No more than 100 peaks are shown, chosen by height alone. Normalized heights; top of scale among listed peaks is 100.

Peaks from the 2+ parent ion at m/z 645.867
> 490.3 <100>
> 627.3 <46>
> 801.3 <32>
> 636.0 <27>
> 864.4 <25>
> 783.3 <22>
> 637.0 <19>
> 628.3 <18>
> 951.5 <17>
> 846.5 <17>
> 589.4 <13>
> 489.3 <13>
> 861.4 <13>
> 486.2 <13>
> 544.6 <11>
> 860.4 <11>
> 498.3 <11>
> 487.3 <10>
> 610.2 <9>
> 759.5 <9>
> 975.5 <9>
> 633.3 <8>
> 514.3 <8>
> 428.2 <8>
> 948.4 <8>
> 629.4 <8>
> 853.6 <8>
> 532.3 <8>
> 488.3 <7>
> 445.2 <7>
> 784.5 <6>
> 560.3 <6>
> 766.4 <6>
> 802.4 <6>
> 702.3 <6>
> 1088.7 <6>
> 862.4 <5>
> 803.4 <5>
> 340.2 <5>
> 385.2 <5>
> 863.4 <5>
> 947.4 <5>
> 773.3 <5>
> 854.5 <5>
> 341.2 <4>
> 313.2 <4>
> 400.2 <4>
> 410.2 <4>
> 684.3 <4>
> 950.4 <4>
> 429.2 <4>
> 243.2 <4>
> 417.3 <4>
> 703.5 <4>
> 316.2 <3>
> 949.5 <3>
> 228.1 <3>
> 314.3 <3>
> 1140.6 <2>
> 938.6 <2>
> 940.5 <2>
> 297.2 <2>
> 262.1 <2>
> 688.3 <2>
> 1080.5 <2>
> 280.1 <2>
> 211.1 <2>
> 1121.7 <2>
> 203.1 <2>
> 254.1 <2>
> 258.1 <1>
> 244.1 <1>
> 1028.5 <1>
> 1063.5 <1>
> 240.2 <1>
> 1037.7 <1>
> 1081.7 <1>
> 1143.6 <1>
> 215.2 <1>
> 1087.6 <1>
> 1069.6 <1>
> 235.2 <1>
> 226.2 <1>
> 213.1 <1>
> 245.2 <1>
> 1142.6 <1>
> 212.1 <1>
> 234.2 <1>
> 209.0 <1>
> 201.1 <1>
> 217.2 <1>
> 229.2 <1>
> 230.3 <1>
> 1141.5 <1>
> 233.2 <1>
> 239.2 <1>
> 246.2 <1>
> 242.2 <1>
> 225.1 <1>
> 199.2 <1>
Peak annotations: 490.3 [y4] | 589.4 [y5] | 759.5 [y7] | 846.5 [y8] | 975.5 [y9] | 1088.7 [y10] | 610.2 [y11++] | 316.2 [b3] | 445.2 [b4] | 532.3 [b5] | 702.3 [b7] | 801.3 [b8] | 1140.6 [b11] | 262.1 [y2-H2O] | 514.3 [b5-H2O] | 627.3 [b6-H2O] | 684.3 [b7-H2O] | 783.3 [b8-H2O] | 417.3 [a4] | 784.5 [b8-H2O isotope] | 802.4 [b8 isotope] | 1141.5 [b11 isotope]
Candidates, best first:
1. AMLESIGVPLEK(+4.03) | near certain, 99%
Modified residues: a SILAC label on K12
Theoretical neutral mass: 1289.7203 Da
Share of listed intensity explained: 46%
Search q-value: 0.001
Source protein: Tyrosine--tRNA ligase, cytoplasmic (YARS1, P54577)
Location: 103-114

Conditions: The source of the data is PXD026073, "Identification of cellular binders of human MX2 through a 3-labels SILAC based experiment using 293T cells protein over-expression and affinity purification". Sample source (organism): Homo sapiens. Conditions of this sample: strain: 293T; material: cell lysate; extract: streptavidin affinity purification. Digestion of the proteins employed trypsin. For these measurements the instrument was LTQ Orbitrap Velos. Fragment m/z values are accurate only to about 0.5.